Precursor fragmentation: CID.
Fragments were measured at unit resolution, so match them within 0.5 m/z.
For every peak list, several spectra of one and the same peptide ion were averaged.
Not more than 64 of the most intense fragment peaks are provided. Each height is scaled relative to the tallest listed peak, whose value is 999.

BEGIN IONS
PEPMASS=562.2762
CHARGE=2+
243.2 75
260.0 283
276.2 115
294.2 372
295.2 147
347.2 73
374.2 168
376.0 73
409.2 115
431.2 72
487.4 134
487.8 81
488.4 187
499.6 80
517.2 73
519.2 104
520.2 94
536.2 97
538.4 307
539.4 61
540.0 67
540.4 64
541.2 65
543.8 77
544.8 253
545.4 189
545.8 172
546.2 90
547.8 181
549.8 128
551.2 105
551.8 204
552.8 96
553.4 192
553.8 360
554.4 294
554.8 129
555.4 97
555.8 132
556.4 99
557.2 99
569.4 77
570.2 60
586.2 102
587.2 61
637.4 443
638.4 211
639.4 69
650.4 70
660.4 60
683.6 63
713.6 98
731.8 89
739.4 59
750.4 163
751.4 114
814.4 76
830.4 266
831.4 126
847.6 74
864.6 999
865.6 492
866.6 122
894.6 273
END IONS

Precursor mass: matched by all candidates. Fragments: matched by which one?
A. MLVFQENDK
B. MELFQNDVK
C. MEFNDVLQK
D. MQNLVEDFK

It is D, MQNLVEDFK.

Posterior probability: 99%
Peaks accounted for: y2 294.2; y3 409.2; y4 538.4; y5 637.4; y6 750.4; y6^2 376.0; y7 864.6; b3 374.2; b4 487.4; b7 830.4; y2-H2O 276.2; b2-NH3 243.2; b5-NH3 569.4; precursor-H2O^2 553.4; y4 M+1 539.4; y5 M+1 638.4; b7 M+1 831.4; y7 M+1 865.6